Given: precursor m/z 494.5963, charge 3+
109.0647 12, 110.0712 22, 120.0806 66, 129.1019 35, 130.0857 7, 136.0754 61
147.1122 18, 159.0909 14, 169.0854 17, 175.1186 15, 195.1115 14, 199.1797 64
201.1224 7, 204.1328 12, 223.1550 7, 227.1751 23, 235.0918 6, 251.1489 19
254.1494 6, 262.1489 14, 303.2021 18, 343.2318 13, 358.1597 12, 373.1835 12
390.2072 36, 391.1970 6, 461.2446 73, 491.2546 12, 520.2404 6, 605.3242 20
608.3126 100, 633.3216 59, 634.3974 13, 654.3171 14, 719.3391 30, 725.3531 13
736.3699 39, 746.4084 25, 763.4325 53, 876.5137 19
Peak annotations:
y1 +R 175.1186
y2 +S 262.1489
y3 +Q 390.2072
y4 +A 461.2446
y5 +F 608.3126
y6 +Q 736.3699
b3 +KFD 391.1970
b4 +E 520.2404
b5 +L 633.3216
b6 +L 746.4084
y6-NH3 719.3391
b3-H2O 373.1835
a5 605.3242
int. LL-CO 199.1797
int. LL 227.1751
int. DEL 358.1597
imm(F) 120.0806
Peptide: KFDELLQFAQSR
Posterior probability: 99%
Modified residues: none
Monoisotopic mass: 1480.7674 Da
Precursor error: -0.2 ppm
Explained intensity: 59%
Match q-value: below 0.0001
Species: Saccharomyces cerevisiae
Measured neutral mass: 1480.767 Da
Order not fixed by the main ion series: K1-D3

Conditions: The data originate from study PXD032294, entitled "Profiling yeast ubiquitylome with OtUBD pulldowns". The biological material was derived from Saccharomyces cerevisiae. Conditions of this sample: material: whole cell lysate, affinity pulldown eluate; medium: YPD; time: mid-exponential phase. The protease used was trypsin. The mass spectrometer used for acquisition was Q Exactive.